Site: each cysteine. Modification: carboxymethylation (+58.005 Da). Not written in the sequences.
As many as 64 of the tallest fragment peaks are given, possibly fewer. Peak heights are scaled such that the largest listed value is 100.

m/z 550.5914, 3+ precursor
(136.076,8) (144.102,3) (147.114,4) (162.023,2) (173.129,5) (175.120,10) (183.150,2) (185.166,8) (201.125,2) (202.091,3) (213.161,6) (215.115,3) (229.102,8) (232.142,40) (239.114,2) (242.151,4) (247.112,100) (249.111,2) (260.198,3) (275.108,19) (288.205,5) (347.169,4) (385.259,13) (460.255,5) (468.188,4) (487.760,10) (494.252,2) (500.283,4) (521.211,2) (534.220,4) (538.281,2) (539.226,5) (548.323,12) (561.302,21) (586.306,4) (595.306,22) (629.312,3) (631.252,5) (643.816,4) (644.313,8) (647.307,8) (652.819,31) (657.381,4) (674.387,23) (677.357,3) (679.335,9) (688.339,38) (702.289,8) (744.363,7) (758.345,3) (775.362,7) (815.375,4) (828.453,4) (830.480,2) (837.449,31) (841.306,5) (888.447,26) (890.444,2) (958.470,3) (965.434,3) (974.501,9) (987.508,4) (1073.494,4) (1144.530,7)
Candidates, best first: {"CLAN[Deamidated]GGTHYITLDGR": "almost certain, 99%"}
PTMs: deamidation on N4 | Bond coverage: 12 of 14 | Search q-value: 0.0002
Peaks accounted for:
y1: 175.120
y2: 232.142
y3: 347.169
y4: 460.255
y5: 561.302
y6: 674.387
y7: 837.449
y8 2+: 487.760
y9 2+: 538.281
y11 2+: 595.306
y12 2+: 652.819
y13 2+: 688.339
b2: 275.108
y2-NH3: 215.115
y12-H2O 2+: 643.816
y13-H2O 2+: 679.335
a2: 247.112
int TH: 239.114
immonium Y: 136.076

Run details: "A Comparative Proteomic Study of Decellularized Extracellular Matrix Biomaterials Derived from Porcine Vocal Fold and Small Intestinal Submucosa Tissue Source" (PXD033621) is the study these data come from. Biological source: Sus scrofa. Sample conditions: material: vocal fold; treatment: decellularized. Protease used: trypsin. Instrument of acquisition: Orbitrap Fusion.